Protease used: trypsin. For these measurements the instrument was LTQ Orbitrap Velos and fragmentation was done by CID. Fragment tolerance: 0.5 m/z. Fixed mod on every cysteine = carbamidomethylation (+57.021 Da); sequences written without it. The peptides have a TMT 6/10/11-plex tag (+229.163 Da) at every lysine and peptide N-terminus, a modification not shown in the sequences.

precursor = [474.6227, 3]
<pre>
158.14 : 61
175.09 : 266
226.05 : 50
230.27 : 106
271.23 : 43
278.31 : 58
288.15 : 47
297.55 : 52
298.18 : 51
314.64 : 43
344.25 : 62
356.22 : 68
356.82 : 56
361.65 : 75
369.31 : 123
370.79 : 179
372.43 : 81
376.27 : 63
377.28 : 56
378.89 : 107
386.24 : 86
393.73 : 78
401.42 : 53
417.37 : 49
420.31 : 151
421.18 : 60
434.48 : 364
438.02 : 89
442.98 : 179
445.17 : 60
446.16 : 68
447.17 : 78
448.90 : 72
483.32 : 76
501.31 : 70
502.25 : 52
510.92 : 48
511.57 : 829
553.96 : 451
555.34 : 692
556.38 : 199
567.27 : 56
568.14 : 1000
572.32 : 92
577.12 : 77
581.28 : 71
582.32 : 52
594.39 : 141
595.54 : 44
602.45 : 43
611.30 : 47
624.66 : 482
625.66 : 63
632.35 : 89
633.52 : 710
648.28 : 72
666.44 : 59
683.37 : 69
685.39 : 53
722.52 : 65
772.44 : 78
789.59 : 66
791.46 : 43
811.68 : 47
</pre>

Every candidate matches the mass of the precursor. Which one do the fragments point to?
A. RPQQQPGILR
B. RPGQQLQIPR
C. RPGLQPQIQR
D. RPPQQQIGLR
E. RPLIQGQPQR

Option: A; peptide: RPQQQPGILR.

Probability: 99%
Matched peaks: 175.09 y1 +R, 288.15 y2 +L, 555.34 y5 +PGI, 278.31 y5^2, 683.37 y6 +Q, 386.24 b1 +R, 483.32 b2 +P, 611.30 b3 +Q, 434.48 b5^2 +QQ, 511.57 b7^2 +PG, 568.14 b8^2 +I, 624.66 b9^2 +L, 594.39 b3-17, 556.38 y5 isotope, 595.54 b3-17 isotope